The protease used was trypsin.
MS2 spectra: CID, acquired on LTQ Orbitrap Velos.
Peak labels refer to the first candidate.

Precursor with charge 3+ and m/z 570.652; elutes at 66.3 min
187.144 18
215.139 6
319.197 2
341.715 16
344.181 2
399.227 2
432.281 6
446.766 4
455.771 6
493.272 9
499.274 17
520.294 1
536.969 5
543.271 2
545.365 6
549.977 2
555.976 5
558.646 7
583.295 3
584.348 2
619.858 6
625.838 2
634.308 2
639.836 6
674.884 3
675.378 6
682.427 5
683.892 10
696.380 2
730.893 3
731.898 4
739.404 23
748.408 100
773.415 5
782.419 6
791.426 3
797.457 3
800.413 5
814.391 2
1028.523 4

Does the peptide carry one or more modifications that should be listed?
No reportable modification.

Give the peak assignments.
319.197 is y3; 432.281 is y4; 545.365 is y5; 682.427 is y6; 341.715 is y6(2+); 797.457 is y7; 399.227 is y7(2+); 455.771 is y8(2+); 520.294 is y9(2+); 619.858 is y11(2+); 683.892 is y12(2+); 748.408 is y13(2+); 499.274 is y13(3+); 536.969 is y14(3+); 215.139 is b2; 344.181 is b3; 800.413 is b7; 1028.523 is b9; 583.295 is b10(2+); 639.836 is b11(2+); 696.380 is b12(2+); 731.898 is b13(2+); 782.419 is b14(2+); 446.766 is y8-H2O(2+); 674.884 is y12-H2O(2+); 675.378 is y12-NH3(2+); 739.404 is y13-H2O(2+); 773.415 is b14-H2O(2+); 187.144 is a2

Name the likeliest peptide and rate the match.
TIEQAKELDHLLATK 0.99